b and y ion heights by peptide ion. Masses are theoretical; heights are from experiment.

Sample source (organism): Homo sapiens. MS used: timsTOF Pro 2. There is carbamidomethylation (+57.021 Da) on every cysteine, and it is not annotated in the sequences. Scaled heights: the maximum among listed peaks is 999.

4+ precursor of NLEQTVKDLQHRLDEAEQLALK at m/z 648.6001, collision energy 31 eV
228.13; 259 b2
351.21; 806 y6++
357.18; 548 b3
444.32; 433 y4
485.24; 301 b4
572.38; 505 y5
586.28; 481 b5
701.42; 120 y6
711.89; 584 y12++
772.46; 379 y7
775.92; 710 y13++
832.46; 722 y14++
889.97; 668 y15++
901.50; 650 y8
928.47; 999 b8
954.02; 463 y16++
1003.56; 331 y17++
1010.51; 138 b17++
1016.53; 289 y9
1166.60; 500 b20++

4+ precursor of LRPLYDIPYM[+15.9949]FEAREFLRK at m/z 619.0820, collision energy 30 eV
322.20; 251 b5++
379.71; 171 b6++
416.30; 249 y3
424.76; 255 y6++
436.26; 300 b7++
480.33; 221 b4
598.33; 294 y9++
639.83; 424 b10++
643.39; 141 b5
671.85; 420 y10++
753.38; 348 y11++
758.42; 748 b6
801.91; 999 y12++
858.45; 22 y13++
871.50; 266 b7
915.96; 141 y14++
1131.62; 112 b9
1180.61; 119 y18++

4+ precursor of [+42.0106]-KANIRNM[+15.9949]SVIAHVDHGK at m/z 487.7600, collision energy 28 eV
242.15; 661 b2
341.19; 749 y3
346.68; 763 y6++
438.74; 493 y8++
456.22; 614 y4
488.27; 203 y9++
555.29; 425 y5
692.35; 999 y6
740.38; 466 y13++
763.38; 432 y7
876.47; 297 y8
886.46; 783 b7

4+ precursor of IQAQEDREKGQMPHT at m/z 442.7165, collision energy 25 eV
257.12; 999 y2
354.18; 648 y3
599.79; 774 y10++
613.28; 828 y5
664.31; 837 y11++
670.30; 855 y6
728.34; 963 y12++
763.85; 828 y13++
1198.56; 477 y10

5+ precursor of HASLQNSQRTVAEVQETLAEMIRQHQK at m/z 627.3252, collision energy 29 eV
209.10; 314 b2
275.17; 180 y2
369.68; 234 b7++
409.22; 171 b4
412.23; 38 y3
535.28; 418 y8++
537.28; 205 b5
540.29; 100 y4
562.28; 173 b10++
570.80; 353 y9++
611.82; 100 b11++
627.34; 349 y10++
647.34; 663 b12++
677.87; 387 y11++
696.39; 180 y5
711.86; 999 b13++
742.39; 844 y12++
761.39; 464 b14++
806.42; 274 y13++
809.47; 77 y6
825.42; 130 b15++
855.95; 132 y14++
889.94; 148 b16++
940.47; 199 b17++
940.51; 127 y7
1069.56; 130 y8
1123.56; 94 b10
1354.73; 61 y11

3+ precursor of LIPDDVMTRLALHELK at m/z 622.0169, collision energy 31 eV
227.18; 308 b2
260.20; 359 y2
521.27; 389 b9++
526.30; 180 y4
540.83; 229 y9++
554.28; 87 b5
606.35; 144 y10++
639.38; 150 y5
655.88; 248 y11++
710.42; 150 y6
713.40; 259 y12++
738.41; 196 b13++
770.91; 180 y13++
819.44; 999 y14++
875.98; 332 y15++
1080.65; 142 y9
1425.79; 114 y12

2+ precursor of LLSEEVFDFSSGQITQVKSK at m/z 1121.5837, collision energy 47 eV
234.14; 923 y2
362.24; 999 y3
461.31; 85 y4
572.29; 792 b5
671.36; 85 b6
690.41; 726 y6
803.50; 452 y7
988.58; 537 y9
1075.61; 641 y10
1080.52; 104 b9
1309.71; 603 y12
1424.74; 754 y13
1571.81; 519 y14